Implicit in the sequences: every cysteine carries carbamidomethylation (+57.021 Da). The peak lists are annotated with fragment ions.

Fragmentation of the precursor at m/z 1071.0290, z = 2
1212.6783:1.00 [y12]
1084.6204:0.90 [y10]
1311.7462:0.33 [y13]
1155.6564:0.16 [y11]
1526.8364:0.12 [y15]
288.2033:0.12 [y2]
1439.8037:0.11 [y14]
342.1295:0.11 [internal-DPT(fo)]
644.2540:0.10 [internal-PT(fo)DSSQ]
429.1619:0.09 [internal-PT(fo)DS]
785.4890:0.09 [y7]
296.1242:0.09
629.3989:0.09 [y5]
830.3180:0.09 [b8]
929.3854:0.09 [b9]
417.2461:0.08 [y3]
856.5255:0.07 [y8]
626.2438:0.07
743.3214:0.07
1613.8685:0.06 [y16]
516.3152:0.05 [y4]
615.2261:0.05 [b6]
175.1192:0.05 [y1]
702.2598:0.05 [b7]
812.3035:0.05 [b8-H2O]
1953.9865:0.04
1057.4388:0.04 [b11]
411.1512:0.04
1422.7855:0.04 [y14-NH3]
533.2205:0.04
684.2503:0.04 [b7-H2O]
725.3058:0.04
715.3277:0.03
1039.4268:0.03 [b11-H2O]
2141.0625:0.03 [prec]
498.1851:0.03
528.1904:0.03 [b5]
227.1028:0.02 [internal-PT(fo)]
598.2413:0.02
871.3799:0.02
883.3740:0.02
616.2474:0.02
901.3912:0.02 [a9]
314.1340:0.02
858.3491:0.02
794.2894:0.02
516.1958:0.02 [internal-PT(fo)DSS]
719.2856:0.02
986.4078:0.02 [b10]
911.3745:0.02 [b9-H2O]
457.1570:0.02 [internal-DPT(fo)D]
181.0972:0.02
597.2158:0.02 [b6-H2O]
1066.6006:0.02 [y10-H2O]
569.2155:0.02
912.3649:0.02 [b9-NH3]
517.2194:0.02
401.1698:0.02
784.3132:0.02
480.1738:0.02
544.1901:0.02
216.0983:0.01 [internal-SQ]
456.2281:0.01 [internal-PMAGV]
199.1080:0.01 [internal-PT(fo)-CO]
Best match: ADPT(fo)DSSQVGAPMAGVLVELR, uncertain; (fo)-ADPTDSSQVGAPMAGVLVELR, outside chance
Localization is not certain.
Protein's organism: Sordaria macrospora

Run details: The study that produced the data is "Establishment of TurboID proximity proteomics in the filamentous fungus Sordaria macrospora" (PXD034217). The sample material stems from Sordaria macrospora. Conditions of this sample: material: mycelium; medium: Sordaria Westergaard's medium with 50 nM biotin and 40 mg/L arginine; time: 4 days growth; treatment: biotin boost 10 µM, 30 min; extract: biotin affinity purification (Strep-Tactin). Proteolytic enzyme: trypsin. Source instrument: Q Exactive HF. Note that fragments of known charge are reported as if singly charged.